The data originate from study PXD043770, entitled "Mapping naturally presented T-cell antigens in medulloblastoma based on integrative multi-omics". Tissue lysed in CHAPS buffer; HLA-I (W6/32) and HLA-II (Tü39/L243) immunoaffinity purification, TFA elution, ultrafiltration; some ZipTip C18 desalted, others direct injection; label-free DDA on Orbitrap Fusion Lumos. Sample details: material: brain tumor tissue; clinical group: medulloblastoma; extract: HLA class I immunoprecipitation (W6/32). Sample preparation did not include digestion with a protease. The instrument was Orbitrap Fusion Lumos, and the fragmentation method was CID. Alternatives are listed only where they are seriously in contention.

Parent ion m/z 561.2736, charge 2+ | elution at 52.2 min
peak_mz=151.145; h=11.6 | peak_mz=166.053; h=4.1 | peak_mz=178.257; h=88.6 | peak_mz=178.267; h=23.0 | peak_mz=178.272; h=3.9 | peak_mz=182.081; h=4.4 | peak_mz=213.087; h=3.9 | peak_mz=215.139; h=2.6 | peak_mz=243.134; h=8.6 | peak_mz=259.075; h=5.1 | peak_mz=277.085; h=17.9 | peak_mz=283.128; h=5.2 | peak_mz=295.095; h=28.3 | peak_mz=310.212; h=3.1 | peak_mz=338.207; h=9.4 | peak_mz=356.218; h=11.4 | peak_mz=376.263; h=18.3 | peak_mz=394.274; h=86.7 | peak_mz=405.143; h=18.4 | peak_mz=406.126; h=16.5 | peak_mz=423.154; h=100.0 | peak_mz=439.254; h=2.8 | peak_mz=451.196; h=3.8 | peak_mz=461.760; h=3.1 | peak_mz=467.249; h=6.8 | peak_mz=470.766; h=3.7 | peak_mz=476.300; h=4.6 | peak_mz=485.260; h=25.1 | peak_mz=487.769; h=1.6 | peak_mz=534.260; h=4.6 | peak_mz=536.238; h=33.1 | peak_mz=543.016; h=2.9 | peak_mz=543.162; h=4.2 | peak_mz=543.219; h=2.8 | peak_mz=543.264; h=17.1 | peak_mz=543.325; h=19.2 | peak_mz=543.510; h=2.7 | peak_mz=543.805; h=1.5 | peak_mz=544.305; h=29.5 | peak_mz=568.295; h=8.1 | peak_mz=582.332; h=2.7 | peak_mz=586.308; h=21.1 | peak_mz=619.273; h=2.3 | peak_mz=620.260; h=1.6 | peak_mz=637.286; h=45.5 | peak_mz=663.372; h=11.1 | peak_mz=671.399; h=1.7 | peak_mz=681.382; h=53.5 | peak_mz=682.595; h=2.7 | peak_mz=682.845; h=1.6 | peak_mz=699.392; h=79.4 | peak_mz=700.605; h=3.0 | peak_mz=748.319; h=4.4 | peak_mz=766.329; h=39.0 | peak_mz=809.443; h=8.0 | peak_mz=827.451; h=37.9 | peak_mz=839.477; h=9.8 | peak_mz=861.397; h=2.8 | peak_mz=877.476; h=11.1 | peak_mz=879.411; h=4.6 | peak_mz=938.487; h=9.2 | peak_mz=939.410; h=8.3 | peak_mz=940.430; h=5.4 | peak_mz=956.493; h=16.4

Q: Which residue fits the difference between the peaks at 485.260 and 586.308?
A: The spacing comes out at 101.048. That corresponds to threonine (T), residue mass 101.048.

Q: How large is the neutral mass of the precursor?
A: 1120.533 Da, i.e. (m/z − 1.00728) × 2.

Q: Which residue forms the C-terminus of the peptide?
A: M = methionine.

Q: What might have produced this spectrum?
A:
1. ELIETIQEM(+15.99)	secure, 99%

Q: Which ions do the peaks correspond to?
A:
| m/z | ion |
|---|---|
| 166.05 | y1 |
| 215.14 | a2 |
| 243.13 | b2 |
| 277.09 | y2-H2O |
| 295.10 | y2 |
| 338.21 | b3-H2O |
| 356.22 | b3 |
| 405.14 | y3-H2O |
| 406.13 | y3-NH3 |
| 423.15 | y3 |
| 467.25 | b4-H2O |
| 485.26 | b4 |
| 536.24 | y4 |
| 568.30 | b5-H2O |
| 586.31 | b5 |
| 619.27 | y5-H2O |
| 620.26 | y5-NH3 |
| 637.29 | y5 |
| 671.40 | a6 |
| 681.38 | b6-H2O |
| 699.39 | b6 |
| 748.32 | y6-H2O |
| 766.33 | y6 |
| 809.44 | b7-H2O |
| 827.45 | b7 |
| 861.40 | y7-H2O |
| 879.41 | y7 |
| 938.49 | b8-H2O |
| 956.49 | b8 |

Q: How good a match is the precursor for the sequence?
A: We calculate m/z 561.2734, so the error is +0.4 ppm.